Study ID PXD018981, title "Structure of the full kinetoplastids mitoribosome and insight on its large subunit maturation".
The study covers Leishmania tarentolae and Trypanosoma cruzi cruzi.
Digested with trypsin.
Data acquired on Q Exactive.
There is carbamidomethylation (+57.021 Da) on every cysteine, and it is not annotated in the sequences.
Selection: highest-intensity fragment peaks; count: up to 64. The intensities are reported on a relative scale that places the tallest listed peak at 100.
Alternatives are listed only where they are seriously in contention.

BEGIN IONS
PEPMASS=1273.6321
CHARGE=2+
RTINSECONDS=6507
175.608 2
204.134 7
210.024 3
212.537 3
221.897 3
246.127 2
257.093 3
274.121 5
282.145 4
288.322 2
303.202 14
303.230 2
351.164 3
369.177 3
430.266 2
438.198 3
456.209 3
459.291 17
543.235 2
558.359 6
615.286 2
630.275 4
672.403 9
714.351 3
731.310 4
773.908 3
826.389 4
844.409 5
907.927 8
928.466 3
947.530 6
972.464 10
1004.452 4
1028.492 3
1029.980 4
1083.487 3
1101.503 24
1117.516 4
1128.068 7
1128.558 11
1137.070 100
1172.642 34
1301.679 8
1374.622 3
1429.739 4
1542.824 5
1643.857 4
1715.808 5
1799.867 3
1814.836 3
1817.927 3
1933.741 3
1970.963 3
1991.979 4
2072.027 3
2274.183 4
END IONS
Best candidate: LCPPSSSSSTLQEPQFQNVGVVGK
Confidence in the match: 99%
Molecular formula: C109H176N30O38S
Intensity explained: 66%
Backbone bonds with an ion: 13 of 23
Precursor neutral mass: 2545.250 Da
Residues the ladder does not order: L1-C2, P3-S7, P14-Q15, F16-Q17, G20-V21, G23-K24
Ion assignments: 204.134 = y2, 303.202 = y3, 459.291 = y5, 558.359 = y6, 672.403 = y7, 947.530 = y9, 1172.642 = y11, 1301.679 = y12, 1429.739 = y13, 1542.824 = y14, 1643.857 = y15, 1817.927 = y17, 1137.070 = y22++, 274.121 = b2, 1117.516 = b11, 1374.622 = b13, 1128.068 = y22-H2O++, 1128.558 = y22-NH3++, 246.127 = a2, 282.145 = internal PPS, 369.177 = internal PPSS, 456.209 = internal PPSSS, 615.286 = internal PQFQN, 714.351 = internal PQFQNV